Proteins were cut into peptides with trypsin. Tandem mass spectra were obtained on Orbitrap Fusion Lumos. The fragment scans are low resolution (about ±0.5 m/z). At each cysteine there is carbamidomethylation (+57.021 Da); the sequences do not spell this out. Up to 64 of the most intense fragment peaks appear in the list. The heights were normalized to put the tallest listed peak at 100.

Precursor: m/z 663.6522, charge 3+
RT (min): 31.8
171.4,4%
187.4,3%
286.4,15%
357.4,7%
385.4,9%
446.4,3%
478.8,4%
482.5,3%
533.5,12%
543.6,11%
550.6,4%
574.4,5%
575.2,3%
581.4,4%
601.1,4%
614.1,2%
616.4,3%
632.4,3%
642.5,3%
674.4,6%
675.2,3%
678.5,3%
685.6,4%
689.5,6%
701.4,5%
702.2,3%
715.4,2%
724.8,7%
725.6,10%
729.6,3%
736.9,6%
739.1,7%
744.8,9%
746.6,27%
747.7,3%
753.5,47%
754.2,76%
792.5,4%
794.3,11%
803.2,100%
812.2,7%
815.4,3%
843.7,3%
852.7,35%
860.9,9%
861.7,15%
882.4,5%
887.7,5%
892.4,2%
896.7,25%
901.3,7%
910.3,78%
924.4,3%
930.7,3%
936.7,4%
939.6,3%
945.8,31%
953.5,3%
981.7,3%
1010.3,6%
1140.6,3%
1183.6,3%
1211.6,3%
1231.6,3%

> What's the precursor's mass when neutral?
It is 1987.935 Da, since (m/z − 1.00728) × 3 gives that value.

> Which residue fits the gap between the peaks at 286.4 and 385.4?
The residue matching the gap of 99.0 is valine (V), residue mass 99.1.

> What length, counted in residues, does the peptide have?
18 residues in total.

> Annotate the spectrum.
803.2 = y14++; 910.3 = y16++; 753.5 = y13++; 852.7 = y15++; 945.8 = y17++; 286.4 = b3; 543.6 = y9++; 794.3 = y14-H2O++ or y14-NH3++; 744.8 = y13-NH3++ or y13-H2O++; 385.4 = b4; 724.8 = y12++; 674.4 = y11++; 574.4 = b11++; 642.5 = b7

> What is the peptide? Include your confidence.
#1 VADVVGTFDENRFSYGGR 99%

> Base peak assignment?
m/z 803.2 is labelled y14++, which refers to the last 14 residues (VGTFDENRFSYGGR), charge 2+.

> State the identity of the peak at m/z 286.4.
You are looking at b3 at m/z 286.4, which corresponds to the first 3 residues (VAD), charge 1+.

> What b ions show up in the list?
b3, b4, b7 and b11.